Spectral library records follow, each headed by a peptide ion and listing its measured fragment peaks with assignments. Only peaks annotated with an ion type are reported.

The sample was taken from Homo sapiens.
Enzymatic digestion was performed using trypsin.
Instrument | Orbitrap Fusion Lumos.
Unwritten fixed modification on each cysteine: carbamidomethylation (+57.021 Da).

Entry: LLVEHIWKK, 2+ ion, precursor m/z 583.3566
-----
199.180, 1000 a(2)
939.540, 975 y(7)
227.175, 759 b(2)
129.102, 526 y(1)-H2O
840.472, 463 y(6)
470.273, 458 y(7)^2
526.816, 379 y(8)^2
185.165, 356 internal LV-CO
147.113, 346 y(1)
461.287, 338 y(3)
711.429, 328 y(5)
479.261, 326 internal LVEH
705.429, 286 b(6)
592.344, 272 b(5)
110.071, 241 H immonium
574.366, 202 y(4)
130.086, 192 y(1)-NH3
366.177, 173 internal VEH
275.208, 165 y(2)
213.160, 140 internal LV
1052.626, 135 y(8)
380.194, 125 internal EHI
564.351, 123 a(5)
315.182, 107 internal WK
891.508, 103 b(7)
326.243, 92 b(3)
251.150, 84 internal HI
420.741, 80 y(6)^2
267.110, 76 internal EH
229.118, 72 internal VE
356.220, 70 y(5)^2
437.230, 67 internal HIW
1019.601, 60 b(8)
201.123, 58 internal VE-CO
411.733, 53 y(6)-H2O^2
-----
Confidence: high

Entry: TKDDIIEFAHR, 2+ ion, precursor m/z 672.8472
-----
1115.545, 1000 y(9)
772.409, 655 y(6)
659.326, 348 y(5)
1000.518, 338 y(8)
885.490, 282 y(7)
175.118, 253 y(1)
230.149, 247 b(2)
530.281, 233 y(4)
460.204, 161 b(4)
622.325, 140 y(10)^2
345.177, 125 b(3)
573.288, 105 b(5)
383.214, 94 y(3)
312.178, 87 y(2)
545.293, 85 a(5)
212.139, 85 b(2)-H2O
1098.526, 71 y(9)-NH3
558.281, 56 y(9)^2
443.179, 55 b(4)-NH3
663.845, 49 precursor-H2O^2
344.145, 47 internal DDI
664.335, 41 precursor-NH3^2
327.167, 40 b(3)-H2O
442.192, 38 b(4)-H2O
686.370, 37 b(6)
555.278, 32 b(5)-H2O
472.241, 28 internal KDDI
1097.526, 27 y(9)-H2O
457.232, 27 internal DDII
983.492, 26 y(8)-NH3
815.409, 26 b(7)
-----
Confidence: high

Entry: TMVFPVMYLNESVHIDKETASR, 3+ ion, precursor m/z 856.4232
-----
233.095, 1000 b(2)
205.100, 912 a(2)
1045.021, 670 y(18)^2
332.164, 544 b(3)
946.959, 472 y(16)^2
1056.540, 416 y(9)
691.373, 337 y(6)
169.133, 313 internal PV-CO
1485.723, 311 y(13)
881.440, 299 b(15)^2
806.397, 298 b(7)
1242.640, 288 y(11)
197.128, 281 internal PV
328.168, 213 internal PVM
1118.555, 199 y(19)^2
919.477, 190 y(8)
344.197, 153 internal VFP
491.230, 141 internal PVMY
799.910, 141 y(14)^2
1598.818, 139 y(14)
1155.613, 130 y(10)
1371.683, 106 y(12)
434.235, 105 y(4)
219.150, 94 internal VF-CO
245.129, 91 internal FP
1761.878, 91 b(15)
1036.507, 84 y(18)-NH3^2
247.143, 79 internal VF
604.317, 67 internal PVMYL
295.111, 61 internal MY
475.236, 59 internal MVFP
175.118, 59 y(1)
1036.028, 58 y(18)-H2O^2
563.276, 52 y(5)
-----
Confidence: high